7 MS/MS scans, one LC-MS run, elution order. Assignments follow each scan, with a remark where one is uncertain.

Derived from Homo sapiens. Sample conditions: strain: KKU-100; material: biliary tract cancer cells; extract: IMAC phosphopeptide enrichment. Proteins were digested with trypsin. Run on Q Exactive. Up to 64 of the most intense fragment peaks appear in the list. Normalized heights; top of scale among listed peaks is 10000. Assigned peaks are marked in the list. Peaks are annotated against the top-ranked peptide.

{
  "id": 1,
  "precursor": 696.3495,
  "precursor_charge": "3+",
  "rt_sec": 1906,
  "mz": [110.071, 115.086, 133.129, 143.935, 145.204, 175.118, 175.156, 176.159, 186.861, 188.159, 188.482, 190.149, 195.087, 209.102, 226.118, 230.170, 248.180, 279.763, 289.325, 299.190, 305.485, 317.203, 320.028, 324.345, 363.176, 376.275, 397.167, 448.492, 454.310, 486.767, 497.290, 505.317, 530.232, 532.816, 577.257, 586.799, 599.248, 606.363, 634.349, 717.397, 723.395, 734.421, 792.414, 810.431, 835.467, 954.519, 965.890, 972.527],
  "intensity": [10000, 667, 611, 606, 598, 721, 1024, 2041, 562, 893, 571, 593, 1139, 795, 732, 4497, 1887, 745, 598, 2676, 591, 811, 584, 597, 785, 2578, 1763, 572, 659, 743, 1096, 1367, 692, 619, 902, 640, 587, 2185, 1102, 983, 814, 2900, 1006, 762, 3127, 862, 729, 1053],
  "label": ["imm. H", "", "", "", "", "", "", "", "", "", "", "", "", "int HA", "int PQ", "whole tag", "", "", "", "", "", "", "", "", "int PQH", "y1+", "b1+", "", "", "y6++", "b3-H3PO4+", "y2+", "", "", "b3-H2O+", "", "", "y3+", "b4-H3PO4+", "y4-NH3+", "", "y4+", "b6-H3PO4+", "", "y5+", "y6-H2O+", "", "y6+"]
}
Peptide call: (+229.16)-S(+79.97)PTHASPQHTQTEK(+229.16)
Confidence in the match: high
Competing matches: (+229.16)-SPTHAS(+79.97)PQHTQTEK(+229.16) [very low]
Positional isomers that this scan does not fully resolve.
Explained intensity: 61%

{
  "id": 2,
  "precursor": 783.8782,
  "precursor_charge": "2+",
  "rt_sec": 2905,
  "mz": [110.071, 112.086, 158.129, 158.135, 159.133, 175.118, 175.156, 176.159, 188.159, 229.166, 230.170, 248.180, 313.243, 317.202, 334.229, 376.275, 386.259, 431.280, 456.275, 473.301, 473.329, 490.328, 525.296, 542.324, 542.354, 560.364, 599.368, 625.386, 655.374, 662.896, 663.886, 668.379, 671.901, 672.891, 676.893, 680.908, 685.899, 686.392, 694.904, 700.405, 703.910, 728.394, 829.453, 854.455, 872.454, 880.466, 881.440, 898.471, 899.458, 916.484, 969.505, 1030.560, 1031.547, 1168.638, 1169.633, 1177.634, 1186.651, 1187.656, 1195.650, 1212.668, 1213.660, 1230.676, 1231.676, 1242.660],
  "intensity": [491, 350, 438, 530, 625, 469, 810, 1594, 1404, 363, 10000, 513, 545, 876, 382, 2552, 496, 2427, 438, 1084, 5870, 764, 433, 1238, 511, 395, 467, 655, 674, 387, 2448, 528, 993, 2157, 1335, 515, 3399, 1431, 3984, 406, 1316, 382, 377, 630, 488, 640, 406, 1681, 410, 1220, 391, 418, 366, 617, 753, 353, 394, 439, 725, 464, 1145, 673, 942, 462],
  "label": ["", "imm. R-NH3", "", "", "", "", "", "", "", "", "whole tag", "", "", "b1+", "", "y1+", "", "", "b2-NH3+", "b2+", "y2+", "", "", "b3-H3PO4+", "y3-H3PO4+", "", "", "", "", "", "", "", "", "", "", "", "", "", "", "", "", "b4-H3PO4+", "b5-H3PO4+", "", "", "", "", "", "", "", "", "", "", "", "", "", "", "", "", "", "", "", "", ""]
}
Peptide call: (+229.16)-SRS(+79.97)WTS(+79.97)PK(+229.16)
Confidence in the match: moderate
Competing matches: (+229.16)-SRSWT(+79.97)S(+79.97)PK(+229.16) [very low]
Positional isomers that this scan does not fully resolve.

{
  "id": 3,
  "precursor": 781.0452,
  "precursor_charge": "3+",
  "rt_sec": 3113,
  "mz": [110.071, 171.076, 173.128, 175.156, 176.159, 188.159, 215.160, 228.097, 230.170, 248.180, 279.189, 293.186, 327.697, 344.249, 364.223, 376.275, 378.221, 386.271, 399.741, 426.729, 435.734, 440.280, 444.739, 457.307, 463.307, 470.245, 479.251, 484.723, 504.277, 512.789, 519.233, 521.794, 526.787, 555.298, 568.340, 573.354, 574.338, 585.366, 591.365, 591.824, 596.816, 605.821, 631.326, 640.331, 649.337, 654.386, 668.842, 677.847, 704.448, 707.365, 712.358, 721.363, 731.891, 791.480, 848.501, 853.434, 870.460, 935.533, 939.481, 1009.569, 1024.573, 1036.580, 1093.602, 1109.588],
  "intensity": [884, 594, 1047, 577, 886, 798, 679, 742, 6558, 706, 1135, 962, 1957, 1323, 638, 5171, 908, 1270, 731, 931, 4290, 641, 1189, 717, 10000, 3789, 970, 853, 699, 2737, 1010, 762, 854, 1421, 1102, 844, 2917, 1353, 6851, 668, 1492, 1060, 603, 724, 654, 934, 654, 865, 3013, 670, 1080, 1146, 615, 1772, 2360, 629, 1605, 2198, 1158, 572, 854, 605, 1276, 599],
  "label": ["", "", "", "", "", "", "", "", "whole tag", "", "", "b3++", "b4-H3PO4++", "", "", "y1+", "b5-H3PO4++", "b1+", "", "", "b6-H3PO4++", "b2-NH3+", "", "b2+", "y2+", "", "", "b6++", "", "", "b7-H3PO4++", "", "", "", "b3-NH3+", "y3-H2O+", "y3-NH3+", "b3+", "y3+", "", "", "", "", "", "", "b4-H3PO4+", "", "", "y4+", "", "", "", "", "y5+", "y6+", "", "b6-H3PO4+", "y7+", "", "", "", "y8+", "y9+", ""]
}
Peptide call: (+229.16)-RAQS(+79.97)TDS(+79.97)LGTSGSLQSK(+229.16)
Confidence in the match: high
Explained intensity: 62%

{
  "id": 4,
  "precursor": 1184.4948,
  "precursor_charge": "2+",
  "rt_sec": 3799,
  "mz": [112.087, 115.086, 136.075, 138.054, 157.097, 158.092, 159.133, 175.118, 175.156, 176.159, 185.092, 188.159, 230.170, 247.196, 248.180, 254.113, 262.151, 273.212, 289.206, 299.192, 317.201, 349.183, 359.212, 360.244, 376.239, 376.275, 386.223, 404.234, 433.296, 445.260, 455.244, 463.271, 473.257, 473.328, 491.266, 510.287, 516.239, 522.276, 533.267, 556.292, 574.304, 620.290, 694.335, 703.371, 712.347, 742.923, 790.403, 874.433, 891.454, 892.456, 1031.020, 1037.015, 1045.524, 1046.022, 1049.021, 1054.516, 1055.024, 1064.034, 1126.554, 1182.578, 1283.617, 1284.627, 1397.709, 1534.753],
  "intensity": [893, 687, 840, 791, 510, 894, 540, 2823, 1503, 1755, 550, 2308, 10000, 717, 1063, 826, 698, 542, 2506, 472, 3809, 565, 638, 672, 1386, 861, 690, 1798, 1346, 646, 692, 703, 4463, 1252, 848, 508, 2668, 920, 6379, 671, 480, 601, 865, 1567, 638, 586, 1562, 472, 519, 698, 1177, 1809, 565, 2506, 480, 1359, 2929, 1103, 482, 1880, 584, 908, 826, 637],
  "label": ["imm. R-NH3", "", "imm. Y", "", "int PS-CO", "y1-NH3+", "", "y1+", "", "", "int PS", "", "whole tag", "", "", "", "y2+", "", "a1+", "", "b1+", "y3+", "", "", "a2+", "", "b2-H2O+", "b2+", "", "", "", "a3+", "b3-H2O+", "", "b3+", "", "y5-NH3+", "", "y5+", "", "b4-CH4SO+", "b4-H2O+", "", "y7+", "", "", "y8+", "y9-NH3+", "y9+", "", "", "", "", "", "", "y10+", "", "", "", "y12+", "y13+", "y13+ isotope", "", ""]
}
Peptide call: (+229.16)-SSSM(+15.99)S(+79.97)S(+79.97)LTGAYTSGIPSSSR
Confidence in the match: low
Competing matches: (+229.16)-SSS(+79.97)M(+15.99)S(+79.97)SLTGAYTSGIPSSSR [very low]; (+229.16)-SSS(+79.97)M(+15.99)SS(+79.97)LTGAYTSGIPSSSR [very low]
Positional isomers that this scan does not fully resolve.

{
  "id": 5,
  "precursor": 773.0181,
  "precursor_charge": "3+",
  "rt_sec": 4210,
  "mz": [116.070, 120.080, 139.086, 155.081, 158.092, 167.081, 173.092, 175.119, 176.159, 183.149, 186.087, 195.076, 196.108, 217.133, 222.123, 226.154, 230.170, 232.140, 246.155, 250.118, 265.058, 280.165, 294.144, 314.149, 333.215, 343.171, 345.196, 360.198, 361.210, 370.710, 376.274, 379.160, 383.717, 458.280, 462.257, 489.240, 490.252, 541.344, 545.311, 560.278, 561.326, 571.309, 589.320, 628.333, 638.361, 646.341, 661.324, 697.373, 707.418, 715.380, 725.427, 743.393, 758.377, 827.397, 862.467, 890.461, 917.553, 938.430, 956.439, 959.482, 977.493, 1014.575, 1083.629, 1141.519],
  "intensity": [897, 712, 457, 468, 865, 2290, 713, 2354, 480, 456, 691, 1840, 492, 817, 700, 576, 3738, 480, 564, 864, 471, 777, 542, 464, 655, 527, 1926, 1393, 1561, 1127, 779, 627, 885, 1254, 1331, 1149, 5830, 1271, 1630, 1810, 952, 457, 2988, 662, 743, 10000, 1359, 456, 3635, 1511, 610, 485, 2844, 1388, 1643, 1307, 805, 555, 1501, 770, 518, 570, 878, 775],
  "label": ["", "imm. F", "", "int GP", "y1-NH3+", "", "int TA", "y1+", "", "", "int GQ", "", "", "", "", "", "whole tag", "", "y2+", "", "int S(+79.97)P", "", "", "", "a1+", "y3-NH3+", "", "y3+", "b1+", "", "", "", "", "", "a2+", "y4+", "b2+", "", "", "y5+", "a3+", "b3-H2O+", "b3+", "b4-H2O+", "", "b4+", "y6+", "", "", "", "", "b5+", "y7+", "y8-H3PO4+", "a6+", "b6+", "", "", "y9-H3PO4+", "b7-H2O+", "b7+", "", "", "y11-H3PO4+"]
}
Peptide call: (+229.16)-MEVGPFSTGQES(+79.97)PTAENAR
Confidence in the match: very high
Explained intensity: 63%

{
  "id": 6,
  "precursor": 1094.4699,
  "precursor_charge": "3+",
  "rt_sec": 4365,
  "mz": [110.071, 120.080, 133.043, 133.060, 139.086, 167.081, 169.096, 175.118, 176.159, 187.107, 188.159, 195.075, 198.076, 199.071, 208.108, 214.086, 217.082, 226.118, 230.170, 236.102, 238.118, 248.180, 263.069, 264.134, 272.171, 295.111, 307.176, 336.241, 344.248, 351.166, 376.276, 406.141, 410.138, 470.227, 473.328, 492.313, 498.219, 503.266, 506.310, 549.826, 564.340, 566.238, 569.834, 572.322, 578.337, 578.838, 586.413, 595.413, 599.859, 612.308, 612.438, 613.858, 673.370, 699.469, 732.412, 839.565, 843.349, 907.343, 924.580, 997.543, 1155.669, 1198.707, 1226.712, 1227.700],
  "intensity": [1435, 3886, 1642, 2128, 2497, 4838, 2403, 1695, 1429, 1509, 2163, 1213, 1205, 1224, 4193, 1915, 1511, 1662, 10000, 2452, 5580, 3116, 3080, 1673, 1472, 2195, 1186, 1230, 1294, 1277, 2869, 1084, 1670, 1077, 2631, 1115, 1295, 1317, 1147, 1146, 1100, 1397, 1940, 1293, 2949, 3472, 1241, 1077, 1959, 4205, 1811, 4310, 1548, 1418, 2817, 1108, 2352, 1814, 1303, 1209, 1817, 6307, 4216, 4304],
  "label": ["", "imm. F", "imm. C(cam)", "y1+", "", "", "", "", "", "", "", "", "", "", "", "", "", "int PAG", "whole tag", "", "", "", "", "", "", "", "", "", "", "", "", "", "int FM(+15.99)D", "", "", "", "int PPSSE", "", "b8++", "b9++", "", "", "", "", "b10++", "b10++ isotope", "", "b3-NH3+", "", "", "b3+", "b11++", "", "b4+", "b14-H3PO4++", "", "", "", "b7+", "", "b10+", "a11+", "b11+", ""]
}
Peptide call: (+229.16)-RLLSPAGSSGAPAS(+79.97)PAC(+57.02)SS(+79.97)PPSSEFM(+15.99)DVN
Confidence in the match: low
Competing matches: (+229.16)-RLLSPAGSSGAPAS(+79.97)PAC(+57.02)SSPPSS(+79.97)EFM(+15.99)DVN [very low]; (+229.16)-RLLSPAGSSGAPAS(+79.97)PAC(+57.02)SSPPS(+79.97)SEFM(+15.99)DVN [very low]; (+229.16)-RLLSPAGSSGAPAS(+79.97)PAC(+57.02)S(+79.97)SPPSSEFM(+15.99)DVN [very low]
Positional isomers that this scan does not fully resolve.

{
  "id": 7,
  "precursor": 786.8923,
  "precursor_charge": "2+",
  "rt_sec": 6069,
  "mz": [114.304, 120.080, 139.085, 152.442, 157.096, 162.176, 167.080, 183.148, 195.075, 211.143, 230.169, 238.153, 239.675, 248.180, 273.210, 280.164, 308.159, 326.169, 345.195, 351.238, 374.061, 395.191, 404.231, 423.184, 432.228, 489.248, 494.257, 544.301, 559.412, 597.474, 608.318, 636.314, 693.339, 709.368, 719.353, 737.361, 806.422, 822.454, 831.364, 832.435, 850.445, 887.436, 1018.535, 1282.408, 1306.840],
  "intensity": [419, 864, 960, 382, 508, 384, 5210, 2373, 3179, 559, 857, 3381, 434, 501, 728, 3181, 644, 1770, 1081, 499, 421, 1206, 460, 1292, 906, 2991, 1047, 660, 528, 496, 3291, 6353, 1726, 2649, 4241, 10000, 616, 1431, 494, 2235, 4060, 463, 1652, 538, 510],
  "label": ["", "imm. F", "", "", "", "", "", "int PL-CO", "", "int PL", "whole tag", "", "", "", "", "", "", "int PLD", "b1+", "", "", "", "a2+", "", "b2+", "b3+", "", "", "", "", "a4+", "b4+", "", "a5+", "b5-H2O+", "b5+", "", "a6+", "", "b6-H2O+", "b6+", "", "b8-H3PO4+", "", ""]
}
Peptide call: (+229.16)-DSGFTIVS(+79.97)PLDI
Confidence in the match: very high
Explained intensity: 61%